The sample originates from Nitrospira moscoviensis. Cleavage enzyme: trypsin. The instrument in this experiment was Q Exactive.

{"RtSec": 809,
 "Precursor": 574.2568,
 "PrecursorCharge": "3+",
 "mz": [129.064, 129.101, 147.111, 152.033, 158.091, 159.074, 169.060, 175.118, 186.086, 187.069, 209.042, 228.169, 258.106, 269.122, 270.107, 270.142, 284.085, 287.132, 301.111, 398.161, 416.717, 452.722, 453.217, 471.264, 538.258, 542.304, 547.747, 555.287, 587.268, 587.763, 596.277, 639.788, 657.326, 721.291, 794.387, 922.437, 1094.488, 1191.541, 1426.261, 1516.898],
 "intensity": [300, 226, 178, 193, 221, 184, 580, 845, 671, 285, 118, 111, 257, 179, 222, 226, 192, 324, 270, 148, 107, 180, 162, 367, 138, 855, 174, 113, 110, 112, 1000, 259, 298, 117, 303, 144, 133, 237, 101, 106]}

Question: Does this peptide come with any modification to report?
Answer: No modification to report.

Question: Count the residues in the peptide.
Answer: 17 residues in total.

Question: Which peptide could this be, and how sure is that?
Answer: GQDAASPGDQHDAPQAR
Certainty: 99%

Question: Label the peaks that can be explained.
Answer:
a2 158.091
internal AS 159.074
b2-NH3 169.060
y1 175.118
b2 186.086
internal DA 187.069
internal DAA 258.106
internal PGD 270.107
b3-NH3 284.085
b3 301.111
internal PGDQ 398.161
y8-H2O²⁺ 452.722
y8-NH3²⁺ 453.217
y4 471.264
y5 542.304
y10²⁺ 547.747
y11-H2O²⁺ 587.268
y11-NH3²⁺ 587.763
y11²⁺ 596.277
y12²⁺ 639.788
y6 657.326
y7 794.387
y8 922.437
y10 1094.488
y11 1191.541

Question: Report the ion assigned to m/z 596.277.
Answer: m/z 596.277 is y11²⁺: the last 11 residues (PGDQHDAPQAR), charge 2+.

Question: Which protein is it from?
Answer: Transcriptional regulator, NifA subfamily, Fis Family (NITMOv2_4005, A0A0K2GHP8), residues 2 to 18.

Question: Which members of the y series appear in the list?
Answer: y1, y4, y5, y6, y7, y8, y10, y11 and y12.

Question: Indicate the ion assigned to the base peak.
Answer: The m/z 596.277 peak is y11²⁺, meaning the last 11 residues (PGDQHDAPQAR), charge 2+.